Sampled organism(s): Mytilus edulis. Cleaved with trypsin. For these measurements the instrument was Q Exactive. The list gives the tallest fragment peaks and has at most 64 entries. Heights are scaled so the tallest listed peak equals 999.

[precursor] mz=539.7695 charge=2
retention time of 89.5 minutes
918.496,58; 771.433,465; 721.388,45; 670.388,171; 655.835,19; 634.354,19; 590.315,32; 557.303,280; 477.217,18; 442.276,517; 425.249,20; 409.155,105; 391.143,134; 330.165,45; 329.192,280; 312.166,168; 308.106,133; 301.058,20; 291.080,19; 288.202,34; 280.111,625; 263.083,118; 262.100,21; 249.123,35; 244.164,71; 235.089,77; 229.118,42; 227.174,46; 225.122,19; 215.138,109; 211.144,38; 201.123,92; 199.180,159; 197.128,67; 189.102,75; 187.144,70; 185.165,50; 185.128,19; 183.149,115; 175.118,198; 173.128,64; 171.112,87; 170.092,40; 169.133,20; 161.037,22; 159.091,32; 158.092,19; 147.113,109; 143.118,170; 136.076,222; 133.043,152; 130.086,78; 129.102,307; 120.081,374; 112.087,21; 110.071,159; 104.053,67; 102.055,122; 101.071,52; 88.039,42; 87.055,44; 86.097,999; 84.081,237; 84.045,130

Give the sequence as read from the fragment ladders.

Neutral precursor mass: 1077.524 Da, from m/z 539.7695 at charge 2+.

For the y series, read from the C-terminus and start from water plus a proton (19.018):
y1 175.118: +156.100 = R
y3 329.192: +154.074 = a gap that could be G + P
y4 442.276: +113.084 = L/I
y5 557.303: +115.027 = D
y6 670.388: +113.085 = L/I
y7 771.433: +101.045 = T
y8 918.496: +147.063 = F
From the last y ion to the intact peptide (MH+): 160.04 = C(+57.02)

Start at 1.007 (a proton) and follow the b series from the N-terminus:
b2 308.106: +307.099 = a gap that could be C(+57.02) + F
b3 409.155: +101.049 = T

Reading, N- to C-terminus: C(+57.02)FTLDL(154.074 Da)R (unresolved stretches are given as masses). Mass does not tell L from I, so L stands for either.

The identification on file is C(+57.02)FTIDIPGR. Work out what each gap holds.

154.074 Da is PG, whose residues add up to 154.074.
The peptide's calculated mass is 1077.528 Da.

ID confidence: 0.99
Peak annotations:
- 86.10: imm L/I
- 88.04: imm D
- 112.09: imm R-17
- 120.08: imm F
- 133.04: a(1)
- 158.09: y(1)-17
- 175.12: y(1)
- 183.15: int(IP-28)
- 187.14: int(TI-28)
- 197.13: int(TI-18)
- 201.12: int(ID-28)
- 211.14: int(IP)
- 215.14: int(TI)
- 229.12: int(ID)
- 249.12: int(FT)
- 280.11: a(2)
- 308.11: b(2)
- 312.17: y(3)-17
- 329.19: y(3)
- 330.17: int(TID)
- 391.14: b(3)-18
- 409.16: b(3)
- 425.25: y(4)-17
- 442.28: y(4)
- 557.30: y(5)
- 670.39: y(6)
- 771.43: y(7)
- 918.50: y(8)